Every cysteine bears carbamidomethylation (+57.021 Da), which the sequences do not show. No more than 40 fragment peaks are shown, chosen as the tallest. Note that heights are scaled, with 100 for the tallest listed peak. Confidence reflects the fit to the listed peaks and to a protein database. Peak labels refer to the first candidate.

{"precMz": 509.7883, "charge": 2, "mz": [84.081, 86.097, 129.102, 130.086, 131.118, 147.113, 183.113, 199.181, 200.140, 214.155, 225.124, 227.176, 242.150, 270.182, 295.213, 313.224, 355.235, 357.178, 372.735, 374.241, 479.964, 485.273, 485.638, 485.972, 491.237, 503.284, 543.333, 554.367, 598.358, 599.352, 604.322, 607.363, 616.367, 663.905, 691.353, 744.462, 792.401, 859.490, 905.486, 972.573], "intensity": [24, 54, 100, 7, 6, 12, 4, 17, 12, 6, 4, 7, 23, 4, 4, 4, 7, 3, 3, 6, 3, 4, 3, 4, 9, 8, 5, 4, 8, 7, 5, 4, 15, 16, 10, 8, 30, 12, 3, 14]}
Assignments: {"y_1": 147.113, "y_8": 905.486, "b_2": 227.176, "b_3": 355.235, "y_1-18": 129.102, "y_1-17": 130.086, "a_2": 199.181, "internal IQN[Deamidated]": 357.178, "imm. K-17": 84.081, "imm. L/I": 86.097}
Peptide candidates:
- LIQN[Deamidated]TTSIK | 85%
Molecular formula: C44H79N11O16; Precursor mass error: -8.4 ppm; Explained intensity: 49%; Bonds covered: 4 of 8; Precursor neutral mass: 1017.562 Da

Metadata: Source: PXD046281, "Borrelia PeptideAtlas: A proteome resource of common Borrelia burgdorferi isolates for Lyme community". The origin of the sample is Borreliella burgdorferi. Sample conditions: run type: fraction series; strain: B31-5A4; extract: total proteome, high pH reversed-phase fractionation; fraction: fraction 2.